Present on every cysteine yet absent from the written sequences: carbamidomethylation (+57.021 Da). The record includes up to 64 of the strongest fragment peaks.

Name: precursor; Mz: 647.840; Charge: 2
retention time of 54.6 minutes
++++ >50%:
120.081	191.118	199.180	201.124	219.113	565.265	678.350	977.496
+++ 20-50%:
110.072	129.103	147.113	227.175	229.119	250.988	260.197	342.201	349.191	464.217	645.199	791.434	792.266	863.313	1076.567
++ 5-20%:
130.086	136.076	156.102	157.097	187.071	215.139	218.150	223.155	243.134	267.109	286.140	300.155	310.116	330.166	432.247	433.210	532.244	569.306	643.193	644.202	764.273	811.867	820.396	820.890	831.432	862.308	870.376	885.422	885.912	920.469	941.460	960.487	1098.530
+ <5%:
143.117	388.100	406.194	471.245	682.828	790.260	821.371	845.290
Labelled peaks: 120.08 immonium F | 977.50 y9 | 219.11 b2 | 201.12 y2-NH3 | 199.18 II-CO internal | 565.27 y5 | 678.35 y6 | 191.12 a2 | 1076.57 y10 | 791.43 y7 | 147.11 y1 | 129.10 y1-H2O | 349.19 y3 | 227.18 II internal | 464.22 y4 | 243.13 EI internal | 920.47 y8 | 130.09 y1-NH3 | 286.14 VGE internal | 187.07 GE internal | 300.16 GEI internal | 215.14 IT internal | 218.15 y2 | 157.10 VG internal | 330.17 ITD internal
Putative peptide: FAVGEIITDMAK (confidence 99%)
PTMs: none | Molecular formula: C58H95N13O18S | Intensity explained: 66% | Backbone bonds with an ion: 10 of 11 | Protein: Serine/threonine-protein kinase VRK1 (VRK1, Q99986) | Precursor neutral mass: 1293.665 Da

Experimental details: The sample was sourced from Homo sapiens. Fragmentation mode: HCD.